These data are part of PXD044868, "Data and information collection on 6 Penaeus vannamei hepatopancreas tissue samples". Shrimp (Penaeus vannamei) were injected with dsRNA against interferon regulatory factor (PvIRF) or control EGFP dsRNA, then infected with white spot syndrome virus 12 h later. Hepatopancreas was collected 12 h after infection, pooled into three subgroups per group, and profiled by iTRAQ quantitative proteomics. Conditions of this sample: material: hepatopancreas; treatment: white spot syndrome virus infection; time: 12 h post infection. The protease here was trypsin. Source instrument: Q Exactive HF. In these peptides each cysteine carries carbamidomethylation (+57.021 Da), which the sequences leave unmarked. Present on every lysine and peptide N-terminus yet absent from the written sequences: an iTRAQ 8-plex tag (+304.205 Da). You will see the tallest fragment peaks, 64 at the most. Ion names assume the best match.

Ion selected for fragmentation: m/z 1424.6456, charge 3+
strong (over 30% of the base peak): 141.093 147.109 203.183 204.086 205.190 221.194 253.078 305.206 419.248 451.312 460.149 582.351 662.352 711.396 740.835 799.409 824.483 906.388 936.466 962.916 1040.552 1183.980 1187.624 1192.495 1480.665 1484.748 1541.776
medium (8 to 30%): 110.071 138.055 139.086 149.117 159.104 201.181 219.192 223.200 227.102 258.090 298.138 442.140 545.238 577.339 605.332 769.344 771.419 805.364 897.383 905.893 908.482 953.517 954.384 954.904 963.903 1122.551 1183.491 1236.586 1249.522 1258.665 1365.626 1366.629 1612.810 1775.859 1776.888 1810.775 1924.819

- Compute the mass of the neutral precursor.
  4270.915 Da, from (m/z − 1.00728) × 3.

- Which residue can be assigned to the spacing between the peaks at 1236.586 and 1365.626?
  The difference is 129.040, which corresponds to glutamate (E), residue mass 129.043.

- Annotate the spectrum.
  y1 +K 451.312
y2 +M 582.351
y3 +E 711.396
y4 +I 824.483
y5 +E 953.517
y6 +S 1040.552
y7 +F 1187.624
y8 +A 1258.665
y10 +PE 1484.748
y11 +G 1541.776
y12 +A 1612.810
y13 +Y 1775.859
b1 +N 419.248
b2 +W 605.332
b3 +G 662.352
b4 +H 799.409
b5 +H 936.466
b6 +W 1122.551
b7 +N 1236.586
b8 +E 1365.626
b9 +N[+0.9840] 1480.665
b9++ 740.835
b10++ +G 769.344
b13 +ASD 1810.775
b13++ 905.893
b14 +N 1924.819
b14++ 962.916
b18++ 1192.495
b13-NH3++ 897.383
b14-NH3++ 954.384
b18-H2O++ 1183.491
b18-NH3++ 1183.980
a2 577.339
a4 771.419
int(PE) 227.102
int(PC) 258.090
int(PEA) 298.138
int(PCSD) 460.149
imm(H) 110.071
b13++ M+1 906.388
b8 M+1 1366.629

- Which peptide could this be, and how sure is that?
  NWGHHWNEN[+0.9840]GASDNPCSDIYAGPEAFSEIEMK
Probability: 98%